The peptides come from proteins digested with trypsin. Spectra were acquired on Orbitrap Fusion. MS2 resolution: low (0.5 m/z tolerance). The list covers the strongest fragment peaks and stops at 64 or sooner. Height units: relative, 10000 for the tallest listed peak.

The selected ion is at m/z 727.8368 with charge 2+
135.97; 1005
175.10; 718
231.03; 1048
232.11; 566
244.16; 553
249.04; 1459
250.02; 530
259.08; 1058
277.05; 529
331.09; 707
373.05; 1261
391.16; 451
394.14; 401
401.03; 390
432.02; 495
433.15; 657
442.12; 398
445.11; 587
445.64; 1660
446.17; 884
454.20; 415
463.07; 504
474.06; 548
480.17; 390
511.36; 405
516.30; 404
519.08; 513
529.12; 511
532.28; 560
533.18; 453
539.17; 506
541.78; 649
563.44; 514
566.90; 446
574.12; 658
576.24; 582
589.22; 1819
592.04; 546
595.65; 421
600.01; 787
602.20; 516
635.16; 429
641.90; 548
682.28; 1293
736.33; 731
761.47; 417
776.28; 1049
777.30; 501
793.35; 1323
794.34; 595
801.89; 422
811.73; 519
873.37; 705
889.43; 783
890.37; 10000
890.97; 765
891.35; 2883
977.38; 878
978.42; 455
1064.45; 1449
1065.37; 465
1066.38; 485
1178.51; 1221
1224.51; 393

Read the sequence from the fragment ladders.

Precursor m/z = 727.8368, charge = 2+, neutral mass = 1453.659 Da.

y ions: C-terminus first, starting mass water plus a proton (19.018):
y1 175.10: +156.08 = R
y? 445.11: +270.01 = possibly N + R
y? 532.28: +87.17 = S
y? 589.22: +56.94 = G
y? 736.33: +147.11 = F
y? 793.35: +57.02 = G
y? 890.37: +97.02 = P
y? 977.38: +87.01 = S
y? 1064.45: +87.07 = S
y? 1178.51: +114.06 = N
Gap from the last y ion to MH+: 276.16 = possibly E + F, or E + M(+15.99), or L/I + Y

The b series is read from the N-terminus and starts from a proton (1.007):
b2 277.05: +276.04 = possibly E + F, or E + M(+15.99), or L/I + Y
b3 391.16: +114.11 = N

Reading, N- to C-terminus: (276.04 Da)NSSPGFGS(270.01 Da)R (unresolved stretches are given as masses).

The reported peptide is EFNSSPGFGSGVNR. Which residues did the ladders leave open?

276.04 = EF (calculated 276.111)
270.01 = GVN (calculated 270.133)
The whole peptide comes to 1453.659 Da, against 1453.659 measured.

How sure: 99%
Fragment matches: y9 (890.37), y6 (589.22), y9^2 (445.64), a2 (249.04), y11 (1064.45), y8 (793.35), b3-18 (373.05), y12 (1178.51), b2-18 (259.08), y8-17 (776.28), y10 (977.38), y7 (736.33), y1 (175.10), y9-17 (873.37), y8+i (794.34), y4 (445.11), y5 (532.28), b2 (277.05), y8-17+i (777.30), y11+i (1065.37), y10+i (978.42), b3 (391.16)